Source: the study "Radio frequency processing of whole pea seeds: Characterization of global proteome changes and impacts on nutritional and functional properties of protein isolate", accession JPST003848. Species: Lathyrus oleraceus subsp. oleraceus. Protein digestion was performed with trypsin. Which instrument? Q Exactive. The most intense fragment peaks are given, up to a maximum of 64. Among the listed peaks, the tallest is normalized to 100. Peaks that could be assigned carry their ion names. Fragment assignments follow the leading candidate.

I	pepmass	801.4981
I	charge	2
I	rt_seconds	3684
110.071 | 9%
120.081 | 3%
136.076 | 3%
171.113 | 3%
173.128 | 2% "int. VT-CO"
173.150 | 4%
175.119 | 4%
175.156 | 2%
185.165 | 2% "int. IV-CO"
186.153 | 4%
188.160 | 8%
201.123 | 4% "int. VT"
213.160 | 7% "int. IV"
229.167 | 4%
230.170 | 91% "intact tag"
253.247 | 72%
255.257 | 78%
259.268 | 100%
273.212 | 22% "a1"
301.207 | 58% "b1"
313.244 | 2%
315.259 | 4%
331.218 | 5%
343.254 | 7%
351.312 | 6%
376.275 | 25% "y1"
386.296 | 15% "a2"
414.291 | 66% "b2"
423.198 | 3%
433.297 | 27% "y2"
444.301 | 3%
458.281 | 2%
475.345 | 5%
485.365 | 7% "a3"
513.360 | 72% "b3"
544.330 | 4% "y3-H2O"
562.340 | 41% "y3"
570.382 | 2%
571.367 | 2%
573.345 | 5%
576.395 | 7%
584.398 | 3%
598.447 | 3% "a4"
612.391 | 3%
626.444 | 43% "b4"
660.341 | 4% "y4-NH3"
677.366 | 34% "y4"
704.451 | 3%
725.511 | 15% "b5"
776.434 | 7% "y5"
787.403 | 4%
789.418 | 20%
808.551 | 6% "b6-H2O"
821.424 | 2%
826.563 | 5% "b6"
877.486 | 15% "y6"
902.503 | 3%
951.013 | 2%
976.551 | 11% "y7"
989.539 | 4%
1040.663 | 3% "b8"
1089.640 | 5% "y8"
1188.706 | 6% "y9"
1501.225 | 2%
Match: [+229.1629]-AIVIVTVN[+0.9840]EGK[+229.1629] (secure, 99%)
Chemical formula: C67[13C]8H130N14[15N]2O21
Error: +0.7 ppm
Bonds covered: 10 of 10
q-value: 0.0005